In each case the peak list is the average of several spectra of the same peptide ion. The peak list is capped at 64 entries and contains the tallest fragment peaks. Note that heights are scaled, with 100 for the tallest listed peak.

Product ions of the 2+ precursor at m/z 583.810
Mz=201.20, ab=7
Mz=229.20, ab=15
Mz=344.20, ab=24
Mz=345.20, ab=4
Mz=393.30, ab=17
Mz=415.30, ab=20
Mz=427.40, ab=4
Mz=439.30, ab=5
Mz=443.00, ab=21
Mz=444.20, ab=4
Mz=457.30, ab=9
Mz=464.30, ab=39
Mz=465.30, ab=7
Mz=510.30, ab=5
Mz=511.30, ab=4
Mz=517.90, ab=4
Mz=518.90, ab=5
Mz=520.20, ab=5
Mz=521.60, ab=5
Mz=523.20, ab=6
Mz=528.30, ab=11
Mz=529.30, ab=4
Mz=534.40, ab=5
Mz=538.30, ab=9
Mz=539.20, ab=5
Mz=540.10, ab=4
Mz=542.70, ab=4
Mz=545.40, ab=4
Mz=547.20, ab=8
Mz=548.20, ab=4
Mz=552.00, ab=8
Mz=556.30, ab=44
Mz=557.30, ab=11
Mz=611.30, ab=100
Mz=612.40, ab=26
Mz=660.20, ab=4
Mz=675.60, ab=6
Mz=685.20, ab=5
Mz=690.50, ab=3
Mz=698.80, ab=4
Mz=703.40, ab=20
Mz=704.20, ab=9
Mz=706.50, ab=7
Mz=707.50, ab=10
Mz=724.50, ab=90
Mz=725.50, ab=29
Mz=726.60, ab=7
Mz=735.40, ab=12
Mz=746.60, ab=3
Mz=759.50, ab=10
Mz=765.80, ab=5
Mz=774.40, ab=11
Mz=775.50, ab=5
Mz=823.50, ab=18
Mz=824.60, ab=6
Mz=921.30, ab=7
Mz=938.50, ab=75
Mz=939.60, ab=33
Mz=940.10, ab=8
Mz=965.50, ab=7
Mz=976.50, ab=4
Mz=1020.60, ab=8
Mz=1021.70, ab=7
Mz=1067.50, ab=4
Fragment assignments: 393.30 (y3) | 464.30 (y4) | 611.30 (y5) | 724.50 (y6) | 823.50 (y7) | 938.50 (y8) | 1067.50 (y9) | 534.40 (y9^2+) | 344.20 (b3) | 556.30 (b5) | 703.40 (b6) | 774.40 (b7) | 1020.60 (b9) | 707.50 (y6-NH3) | 538.30 (b5-H2O) | 201.20 (a2) | 415.30 (a4) | 528.30 (a5) | 229.20 (b2 or y2-NH3) | 465.30 (y4 isotope) | 557.30 (b5 isotope) | 612.40 (y5 isotope) | 725.50 (y6 isotope) | 775.50 (b7 isotope) | 824.60 (y7 isotope) | 939.60 (y8 isotope)
Assignment: VEDVLFAM[Oxidation]VK (prob. 99%)
Modifications: oxidation on M8 | Molecular formula: C53H87N11O16S | Theoretical neutral mass: 1165.6053 Da | Explained intensity: 73% | Protein match: Uncharacterized protein YjbR (yjbR, P0AF50) | Residues: 31-40 | Organism: Escherichia coli | Residues whose order the peaks leave open: M8-V9

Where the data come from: Sample source (organism): Escherichia coli. The experiment used CID for fragmentation. The fragment scans are low resolution (about ±0.5 m/z).